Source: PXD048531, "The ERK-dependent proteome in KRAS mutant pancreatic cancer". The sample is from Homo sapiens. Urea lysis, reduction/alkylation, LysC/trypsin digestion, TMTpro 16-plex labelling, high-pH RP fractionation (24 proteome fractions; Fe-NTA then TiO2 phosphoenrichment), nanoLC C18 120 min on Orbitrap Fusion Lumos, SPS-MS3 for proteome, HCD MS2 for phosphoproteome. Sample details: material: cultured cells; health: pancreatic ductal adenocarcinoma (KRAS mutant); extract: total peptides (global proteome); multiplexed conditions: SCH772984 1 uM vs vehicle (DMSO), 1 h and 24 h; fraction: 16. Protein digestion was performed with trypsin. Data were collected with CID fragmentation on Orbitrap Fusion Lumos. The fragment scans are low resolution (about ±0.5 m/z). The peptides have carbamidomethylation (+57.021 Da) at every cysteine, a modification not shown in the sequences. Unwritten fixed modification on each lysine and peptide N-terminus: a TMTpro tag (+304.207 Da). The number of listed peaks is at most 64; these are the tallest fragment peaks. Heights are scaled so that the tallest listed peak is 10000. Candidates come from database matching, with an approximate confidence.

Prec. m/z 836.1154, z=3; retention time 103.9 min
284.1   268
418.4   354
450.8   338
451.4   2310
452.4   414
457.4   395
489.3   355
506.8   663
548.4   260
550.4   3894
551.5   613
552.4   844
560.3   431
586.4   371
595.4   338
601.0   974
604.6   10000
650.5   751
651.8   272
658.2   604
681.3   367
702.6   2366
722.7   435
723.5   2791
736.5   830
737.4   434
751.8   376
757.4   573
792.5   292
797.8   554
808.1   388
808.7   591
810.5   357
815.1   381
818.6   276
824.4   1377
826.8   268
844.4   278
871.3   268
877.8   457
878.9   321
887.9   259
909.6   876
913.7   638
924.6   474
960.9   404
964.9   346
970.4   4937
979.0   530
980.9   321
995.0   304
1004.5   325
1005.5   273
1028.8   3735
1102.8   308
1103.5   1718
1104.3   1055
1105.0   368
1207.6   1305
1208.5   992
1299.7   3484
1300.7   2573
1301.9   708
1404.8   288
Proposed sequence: QTFYCVPVPGESTWVK (confidence 0.99)
Mods: only the fixed ones
Formula: C104[13C]14H178N22[15N]4O31S
Theoretical neutral mass: 2505.3223 Da
Precursor mass error: +0.8 ppm
Bond coverage: 10 of 15
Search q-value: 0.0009
From protein: Mini-chromosome maintenance complex-binding protein (MCMBP, Q9BTE3)
Precursor neutral mass: 2505.324 Da
Order not fixed by the main ion series: Q1-F3, P9-E11, S12-T13
Fragment annotation:
284.1   268 <?>
418.4   354 <?>
450.8   338 <?>
451.4   2310 <y1>
452.4   414 <y1 isotope>
457.4   395 <?>
489.3   355 <?>
506.8   663 <?>
548.4   260 <?>
550.4   3894 <y2>
551.5   613 <y2 isotope>
552.4   844 <b6++>
560.3   431 <?>
586.4   371 <?>
595.4   338 <?>
601.0   974 <b7++>
604.6   10000 <y8++>
650.5   751 <?>
651.8   272 <?>
658.2   604 <?>
681.3   367 <b3>
702.6   2366 <y10++>
722.7   435 <?>
723.5   2791 <?>
736.5   830 <y3>
737.4   434 <y3 isotope>
751.8   376 <y11++>
757.4   573 <?>
792.5   292 <?>
797.8   554 <?>
808.1   388 <?>
808.7   591 <?>
810.5   357 <?>
815.1   381 <?>
818.6   276 <?>
824.4   1377 <?>
826.8   268 <?>
844.4   278 <b4>
871.3   268 <?>
877.8   457 <?>
878.9   321 <?>
887.9   259 <?>
909.6   876 <?>
913.7   638 <y13++>
924.6   474 <y5>
960.9   404 <?>
964.9   346 <?>
970.4   4937 <b14-H2O++>
979.0   530 <?>
980.9   321 <?>
995.0   304 <?>
1004.5   325 <b5>
1005.5   273 <?>
1028.8   3735 <b15++>
1102.8   308 <?>
1103.5   1718 <b6>
1104.3   1055 <?>
1105.0   368 <?>
1207.6   1305 <y8>
1208.5   992 <y8 isotope>
1299.7   3484 <b8>
1300.7   2573 <b8 isotope>
1301.9   708 <?>
1404.8   288 <?>